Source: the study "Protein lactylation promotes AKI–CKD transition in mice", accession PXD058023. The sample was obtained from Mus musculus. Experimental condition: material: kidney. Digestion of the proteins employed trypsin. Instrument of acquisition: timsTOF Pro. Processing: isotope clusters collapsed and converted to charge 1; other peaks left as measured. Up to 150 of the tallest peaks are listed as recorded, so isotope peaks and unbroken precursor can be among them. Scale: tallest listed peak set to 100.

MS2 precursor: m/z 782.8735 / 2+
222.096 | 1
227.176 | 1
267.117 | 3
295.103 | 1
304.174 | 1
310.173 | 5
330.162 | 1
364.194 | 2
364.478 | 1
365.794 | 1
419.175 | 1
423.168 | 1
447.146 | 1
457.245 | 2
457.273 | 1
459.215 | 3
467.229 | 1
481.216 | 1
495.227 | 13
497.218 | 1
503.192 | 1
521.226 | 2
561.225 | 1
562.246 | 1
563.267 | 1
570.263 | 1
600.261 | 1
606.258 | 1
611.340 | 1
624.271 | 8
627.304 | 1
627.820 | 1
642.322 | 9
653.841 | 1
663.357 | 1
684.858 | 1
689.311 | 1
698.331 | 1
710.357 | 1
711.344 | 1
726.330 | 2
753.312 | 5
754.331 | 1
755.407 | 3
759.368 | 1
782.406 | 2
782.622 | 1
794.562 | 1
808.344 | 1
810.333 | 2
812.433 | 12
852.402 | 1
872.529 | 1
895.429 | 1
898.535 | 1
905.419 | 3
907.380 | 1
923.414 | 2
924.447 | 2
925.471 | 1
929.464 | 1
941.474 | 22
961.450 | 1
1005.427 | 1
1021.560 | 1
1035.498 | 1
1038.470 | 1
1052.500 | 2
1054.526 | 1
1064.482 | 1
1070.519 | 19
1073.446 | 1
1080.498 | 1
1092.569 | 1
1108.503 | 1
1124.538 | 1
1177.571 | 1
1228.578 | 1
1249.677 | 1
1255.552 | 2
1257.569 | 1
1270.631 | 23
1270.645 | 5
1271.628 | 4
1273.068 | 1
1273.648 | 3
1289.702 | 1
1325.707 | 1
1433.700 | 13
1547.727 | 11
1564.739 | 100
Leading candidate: MYK[Lactyl]EEGLNAFYK
Probability correct: 0.75
Assigned peaks:
* 267.117 = a2
* 310.173 = y2
* 457.245 = y3
* 467.229 = a3
* 495.227 = b3
* 606.258 = b4-18
* 624.271 = b4
* 627.304 = y10-17^2+
* 642.322 = y5
* 753.312 = b5
* 755.407 = y6
* 810.333 = b6
* 812.433 = y7
* 895.429 = a7
* 905.419 = b7-18
* 923.414 = b7
* 924.447 = y8-17
* 941.474 = y8
* 1052.500 = y9-18
* 1070.519 = y9
* 1080.498 = a9
* 1108.503 = b9
* 1255.552 = b10
* 1270.631 = y10
* 1271.628 = y10 isotope
* 1433.700 = y11
* 1564.739 = precursor